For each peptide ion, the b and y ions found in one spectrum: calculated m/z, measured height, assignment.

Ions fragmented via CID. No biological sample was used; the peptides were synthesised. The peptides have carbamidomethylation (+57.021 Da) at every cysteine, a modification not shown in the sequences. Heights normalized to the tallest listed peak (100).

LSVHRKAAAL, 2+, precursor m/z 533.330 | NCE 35
201.123	4	b2
203.139	4	y2
237.158	1	y5²⁺
274.176	1	y3
297.180	1	b5²⁺
300.192	1	b3
345.213	3	y4
361.227	2	b6²⁺
383.738	27	y7²⁺
396.746	16	b7²⁺
432.264	48	b8²⁺
433.272	53	y8²⁺
437.251	8	b4
467.783	100	b9²⁺
473.308	9	y5
476.788	74	y9²⁺
593.352	7	b5
629.409	16	y6
721.447	11	b6
766.468	20	y7
792.484	13	b7
863.521	6	b8
865.537	4	y8
934.558	1	b9
952.569	1	y9

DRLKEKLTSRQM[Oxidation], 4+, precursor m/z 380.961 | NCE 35
166.053	52	y1
193.113	2	b3²⁺
225.610	14	y3²⁺
257.161	10	b4²⁺
257.489	10	b6³⁺
269.126	8	y4²⁺
272.135	53	b2
294.112	24	y2
295.184	36	b7³⁺
319.650	96	y5²⁺
321.682	18	b5²⁺
328.866	70	b8³⁺
336.843	39	y8³⁺
385.219	74	b3
385.730	74	b6²⁺
409.910	98	b10³⁺
417.236	23	y10³⁺
440.239	24	y7²⁺
442.272	80	b7²⁺
450.213	100	y3
469.270	8	y11³⁺
492.795	16	b8²⁺
504.761	77	y8²⁺
513.314	31	b4
536.311	14	b9²⁺
537.245	100	y4
568.808	11	y9²⁺
614.362	18	b10²⁺
625.350	5	y10²⁺
638.293	25	y5
642.357	12	b5
678.391	1	b11²⁺
751.377	5	y6
770.452	2	b6

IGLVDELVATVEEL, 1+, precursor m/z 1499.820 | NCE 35
489.255	1	y4
498.292	3	b5
590.303	1	y5
627.335	9	b6
661.340	2	y6
740.419	14	b7
760.409	4	y7
839.487	42	b8
873.493	2	y8
910.524	35	b9
1002.535	4	y9
1011.572	21	b10
1110.641	21	b11
1117.562	1	y10
1216.631	2	y11
1239.683	35	b12
1329.715	2	y12
1368.726	100	b13
1386.736	15	y13

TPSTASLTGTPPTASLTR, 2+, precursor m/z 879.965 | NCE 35
276.167	1	y2
286.140	1	b3
387.187	1	b4
389.251	1	y3
458.225	2	b5
472.264	1	y9²⁺
476.283	3	y4
545.257	1	b6
547.320	3	y5
551.299	1	y11²⁺
648.367	1	y6
658.341	5	b7
737.399	1	y15²⁺
745.420	3	y7
759.388	7	b8
816.410	4	b9
829.441	2	y17²⁺
842.473	100	y8
917.457	14	b10
943.521	17	y9
1000.542	39	y10
1014.510	1	b11
1101.590	40	y11
1111.563	1	b12
1212.611	1	b13
1214.674	7	y12
1283.648	3	b14
1301.706	13	y13
1370.680	1	b15
1372.743	3	y14
1473.791	1	y15
1483.764	2	b16
1560.823	1	y16
1584.812	1	b17

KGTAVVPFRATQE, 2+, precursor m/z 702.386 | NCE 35
276.119	1	y2
287.171	1	b3
327.203	1	b7²⁺
358.208	3	b4
376.190	1	y6²⁺
377.167	1	y3
424.717	1	y7²⁺
448.204	1	y4
457.277	9	b5
474.251	1	y8²⁺
478.787	1	b9²⁺
514.306	1	b10²⁺
556.345	27	b6
559.304	1	y10²⁺
564.830	3	b11²⁺
604.305	2	y5
628.859	13	b12²⁺
638.338	5	y12²⁺
653.398	1	b7
751.373	2	y6
800.466	2	b8
848.426	100	y7
947.495	40	y8
956.568	1	b9
1027.605	1	b10
1046.563	14	y9
1117.600	6	y10
1128.652	3	b11
1218.648	3	y11
1256.711	1	b12
1275.669	13	y12

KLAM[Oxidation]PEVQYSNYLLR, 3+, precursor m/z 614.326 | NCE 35
175.119	3	y1
201.147	1	y3²⁺
242.186	1	b2
279.159	1	b5²⁺
282.679	1	y4²⁺
288.203	27	y2
313.223	4	b3
339.700	4	y5²⁺
343.681	17	b6²⁺
383.216	9	y6²⁺
393.215	32	b7²⁺
401.287	39	y3
457.244	66	b8²⁺
460.259	62	b4
464.748	57	y7²⁺
528.777	31	y8²⁺
538.776	64	b9²⁺
557.312	2	b5
564.350	40	y4
578.311	23	y9²⁺
582.292	54	b10²⁺
639.313	24	b11²⁺
678.393	53	y5
686.354	28	b6
691.359	23	y11²⁺
720.845	51	b12²⁺
764.877	3	y12²⁺
765.425	95	y6
777.387	49	b13²⁺
785.423	49	b7
800.395	6	y13²⁺
833.929	48	b14²⁺
856.937	5	y14²⁺
913.481	46	b8
928.489	100	y7
1056.547	10	y8
1076.544	7	b9
1155.616	1	y9
1163.577	1	b10
1277.620	1	b11
1381.711	1	y11